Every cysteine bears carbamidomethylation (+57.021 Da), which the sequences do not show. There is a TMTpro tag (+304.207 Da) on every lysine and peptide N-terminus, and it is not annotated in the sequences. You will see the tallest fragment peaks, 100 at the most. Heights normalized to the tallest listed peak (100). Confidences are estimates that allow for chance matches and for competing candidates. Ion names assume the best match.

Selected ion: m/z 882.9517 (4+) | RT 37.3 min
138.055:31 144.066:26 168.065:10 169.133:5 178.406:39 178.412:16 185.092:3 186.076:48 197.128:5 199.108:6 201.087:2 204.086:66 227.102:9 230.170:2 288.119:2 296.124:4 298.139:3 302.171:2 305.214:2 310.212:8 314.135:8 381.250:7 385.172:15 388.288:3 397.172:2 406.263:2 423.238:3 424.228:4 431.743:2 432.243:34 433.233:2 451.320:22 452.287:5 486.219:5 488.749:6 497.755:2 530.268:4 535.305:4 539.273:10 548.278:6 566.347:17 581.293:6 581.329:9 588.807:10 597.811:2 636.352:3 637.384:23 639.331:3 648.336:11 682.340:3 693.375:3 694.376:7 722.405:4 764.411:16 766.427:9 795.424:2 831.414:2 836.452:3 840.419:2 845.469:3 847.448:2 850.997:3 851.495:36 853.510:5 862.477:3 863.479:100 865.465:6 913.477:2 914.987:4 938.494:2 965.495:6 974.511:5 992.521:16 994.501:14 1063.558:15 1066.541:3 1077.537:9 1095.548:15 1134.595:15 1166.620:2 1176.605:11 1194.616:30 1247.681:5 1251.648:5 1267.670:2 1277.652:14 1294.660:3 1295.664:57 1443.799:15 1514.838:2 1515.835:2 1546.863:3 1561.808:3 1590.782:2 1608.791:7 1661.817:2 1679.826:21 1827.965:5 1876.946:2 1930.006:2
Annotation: 863.479: y5 | 204.086: HexNAc | 1295.664: b10 | 186.076: HexNAc-H2O | 432.243: y5^2 | 138.055: HexNAc fragment | 1194.616: b9 | 144.066: HexNAc fragment | 637.384: y3 | 451.320: y1 | 1679.826: b14 | 566.347: y2 | 764.411: b5 | 992.521: y6 | 385.172: int. PSEA | 1443.799: y11 | 1063.558: y7 | 1095.548: b8 | 1134.595: y8 | 994.501: b7 | 1277.652: b10-H2O | 1176.605: b9-H2O | 168.065: HexNAc-2H2O | 766.427: y4 | 1077.537: b8-H2O | 581.329: int. PVLAAE | 227.102: int. EP | 314.135: int. PSE | 310.212: int. PVL | 381.250: int. APVL | 1608.791: b13 | 865.465: b6 | 581.293: int. PSEAPV | 199.108: int. TP | 1827.965: y15 | 197.128: int. PV | 169.133: int. PV-CO | 974.511: y6-H2O | 452.287: int. PVLAA | 1247.681: y9 | 296.124: int. PSE-H2O | 535.305: b2 | 722.405: y11^2 | 693.375: b4 | 636.352: b3 | 298.139: int. EAP | 845.469: y5-H2O | 185.092: int. PS | 1294.660: y23^2 | 1561.808: Y0^2 | 423.238: y5-H2O^2 | 1166.620: a9 | 288.119: int. ETG | 406.263: b1 | 302.171: int. TVT | 847.448: b6-H2O | 1661.817: b14-H2O | 1515.835: y12 M+1 | 305.214: cleaved tag | 1590.782: b13-H2O | 201.087: int. EA | 1267.670: a10 | 1514.838: y12
Top hit: TETGATETVTPSEAPVLAAEPEADK and O-linked sugar of composition HexNAc2 (+406.159 Da), position not fixed by the fragments
Estimated confidence: 0.90
Not ruled out: nothing close
Measured neutral mass: 3527.778 Da

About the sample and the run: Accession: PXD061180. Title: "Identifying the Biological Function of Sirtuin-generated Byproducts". Species of origin: Homo sapiens. Conditions of this sample: strain: HCT116; material: cell lysate; extract: soluble fraction after 48-58 °C heat gradient; multiplexed treatments: water control, O-acetyl-ADP-ribose, ADP-ribose, nicotinamide, NAD, AMP (1 mM each). The protease here was trypsin. The mass spectrometer used was Orbitrap Fusion Lumos, with HCD as the fragmentation method.